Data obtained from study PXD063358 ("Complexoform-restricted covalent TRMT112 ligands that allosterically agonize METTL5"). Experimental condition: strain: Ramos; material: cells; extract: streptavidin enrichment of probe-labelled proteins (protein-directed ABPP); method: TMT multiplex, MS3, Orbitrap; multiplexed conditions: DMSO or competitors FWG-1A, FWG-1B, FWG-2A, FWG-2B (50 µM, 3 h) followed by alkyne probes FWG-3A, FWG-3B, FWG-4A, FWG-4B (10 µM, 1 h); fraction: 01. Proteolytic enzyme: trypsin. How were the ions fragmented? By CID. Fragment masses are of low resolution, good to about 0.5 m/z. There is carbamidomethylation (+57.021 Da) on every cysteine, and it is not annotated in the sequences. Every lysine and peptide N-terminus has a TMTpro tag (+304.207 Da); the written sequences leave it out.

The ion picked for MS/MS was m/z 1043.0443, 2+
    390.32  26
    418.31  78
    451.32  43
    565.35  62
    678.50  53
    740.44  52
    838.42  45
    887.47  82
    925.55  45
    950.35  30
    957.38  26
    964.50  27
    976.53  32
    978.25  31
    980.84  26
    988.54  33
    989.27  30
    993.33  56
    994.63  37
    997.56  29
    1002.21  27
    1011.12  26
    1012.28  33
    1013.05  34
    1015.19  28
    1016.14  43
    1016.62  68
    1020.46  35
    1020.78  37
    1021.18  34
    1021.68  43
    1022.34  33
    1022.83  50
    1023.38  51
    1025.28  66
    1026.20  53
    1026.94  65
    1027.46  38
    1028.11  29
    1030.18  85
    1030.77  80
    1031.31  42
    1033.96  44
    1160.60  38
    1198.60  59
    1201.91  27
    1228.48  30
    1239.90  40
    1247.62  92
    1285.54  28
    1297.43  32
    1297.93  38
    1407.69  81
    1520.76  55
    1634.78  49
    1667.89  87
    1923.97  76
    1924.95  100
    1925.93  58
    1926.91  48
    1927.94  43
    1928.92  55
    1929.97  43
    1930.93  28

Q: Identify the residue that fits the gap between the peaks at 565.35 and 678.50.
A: Gap of 113.15 observed, consistent with residue mass 113.08 for leucine or isoleucine (L/I).

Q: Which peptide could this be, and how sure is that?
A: LFLCSICFCEK
Estimated confidence: 99%

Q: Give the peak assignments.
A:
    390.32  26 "a_1"
    418.31  78 "b_1"
    451.32  43 "y_1"
    565.35  62 "b_2"
    678.50  53 "b_3"
    740.44  52 "y_3"
    838.42  45 "b_4"
    887.47  82 "y_4"
    925.55  45 "b_5"
    950.35  30 "unknown"
    957.38  26 "unknown"
    964.50  27 "unknown"
    976.53  32 "unknown"
    978.25  31 "unknown"
    980.84  26 "unknown"
    988.54  33 "unknown"
    989.27  30 "unknown"
    993.33  56 "unknown"
    994.63  37 "unknown"
    997.56  29 "unknown"
    1002.21  27 "unknown"
    1011.12  26 "unknown"
    1012.28  33 "unknown"
    1013.05  34 "unknown"
    1015.19  28 "unknown"
    1016.14  43 "unknown"
    1016.62  68 "unknown"
    1020.46  35 "unknown"
    1020.78  37 "unknown"
    1021.18  34 "unknown"
    1021.68  43 "unknown"
    1022.34  33 "unknown"
    1022.83  50 "unknown"
    1023.38  51 "unknown"
    1025.28  66 "unknown"
    1026.20  53 "unknown"
    1026.94  65 "unknown"
    1027.46  38 "unknown"
    1028.11  29 "unknown"
    1030.18  85 "unknown"
    1030.77  80 "unknown"
    1031.31  42 "unknown"
    1033.96  44 "prec-H2O 2+"
    1160.60  38 "y_6"
    1198.60  59 "b_7"
    1201.91  27 "unknown"
    1228.48  30 "unknown"
    1239.90  40 "unknown"
    1247.62  92 "y_7"
    1285.54  28 "unknown"
    1297.43  32 "unknown"
    1297.93  38 "unknown"
    1407.69  81 "y_8"
    1520.76  55 "y_9"
    1634.78  49 "b_10"
    1667.89  87 "y_10"
    1923.97  76 "unknown"
    1924.95  100 "unknown"
    1925.93  58 "unknown"
    1926.91  48 "unknown"
    1927.94  43 "unknown"
    1928.92  55 "unknown"
    1929.97  43 "unknown"
    1930.93  28 "unknown"

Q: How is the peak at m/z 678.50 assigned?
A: m/z 678.50 = b_3; the first 3 residues (LFL), charge 1+.